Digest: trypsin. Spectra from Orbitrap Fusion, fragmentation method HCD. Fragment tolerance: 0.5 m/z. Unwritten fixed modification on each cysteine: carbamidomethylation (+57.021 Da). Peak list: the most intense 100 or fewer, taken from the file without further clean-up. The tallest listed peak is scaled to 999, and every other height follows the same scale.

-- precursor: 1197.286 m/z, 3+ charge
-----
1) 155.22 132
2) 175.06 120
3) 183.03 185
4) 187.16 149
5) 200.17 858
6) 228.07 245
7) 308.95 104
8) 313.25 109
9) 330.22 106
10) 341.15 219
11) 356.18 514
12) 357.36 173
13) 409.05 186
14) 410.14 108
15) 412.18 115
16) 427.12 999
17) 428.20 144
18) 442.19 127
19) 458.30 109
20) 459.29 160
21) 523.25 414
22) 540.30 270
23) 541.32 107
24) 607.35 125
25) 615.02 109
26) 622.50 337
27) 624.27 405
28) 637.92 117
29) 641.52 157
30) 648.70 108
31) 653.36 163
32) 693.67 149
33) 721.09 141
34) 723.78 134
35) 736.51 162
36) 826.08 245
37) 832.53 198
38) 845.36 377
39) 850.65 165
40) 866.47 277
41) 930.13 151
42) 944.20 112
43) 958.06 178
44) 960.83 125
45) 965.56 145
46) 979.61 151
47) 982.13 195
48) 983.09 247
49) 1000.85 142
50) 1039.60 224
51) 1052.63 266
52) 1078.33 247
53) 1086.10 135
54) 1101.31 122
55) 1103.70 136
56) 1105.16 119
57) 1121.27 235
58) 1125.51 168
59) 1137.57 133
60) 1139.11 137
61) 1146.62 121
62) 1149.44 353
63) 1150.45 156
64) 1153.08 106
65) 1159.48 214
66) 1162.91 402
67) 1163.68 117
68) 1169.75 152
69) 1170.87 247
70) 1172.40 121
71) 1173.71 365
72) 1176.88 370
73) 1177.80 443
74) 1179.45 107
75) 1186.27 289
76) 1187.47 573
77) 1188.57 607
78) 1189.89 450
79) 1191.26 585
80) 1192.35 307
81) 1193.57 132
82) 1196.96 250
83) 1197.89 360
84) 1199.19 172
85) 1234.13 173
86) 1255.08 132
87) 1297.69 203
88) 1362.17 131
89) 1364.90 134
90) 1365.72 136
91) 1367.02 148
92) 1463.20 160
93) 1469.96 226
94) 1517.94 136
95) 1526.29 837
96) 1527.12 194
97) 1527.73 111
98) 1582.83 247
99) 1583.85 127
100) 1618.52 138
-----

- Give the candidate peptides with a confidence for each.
  NIQAILTNEQSSISQEVKEIVQSALDEYGAGVR 99%

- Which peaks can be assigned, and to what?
  y1 (175.06) | y5 (459.29) | y6 (622.50) | y8 (866.47) | y9 (979.61) | y11 (1137.57) | y18(2+) (982.13) | y22(2+) (1189.89) | y32(3+) (1159.48) | b2 (228.07) | b3 (356.18) | b4 (427.12) | b5 (540.30) | b6 (653.36) | b10 (1125.51) | b21(2+) (1162.91) | y3-18 (313.25) | y5-17 (442.19) | b5-17 (523.25) | b7-18 (736.51) | a2 (200.17) | precursor-18(3+) (1191.26) | b3 iso1 (357.36) | b4 iso1 (428.20) | b5 iso1 (541.32)

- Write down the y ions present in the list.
  y1, y5, y6, y8, y9, y11, y18, y22 and y32.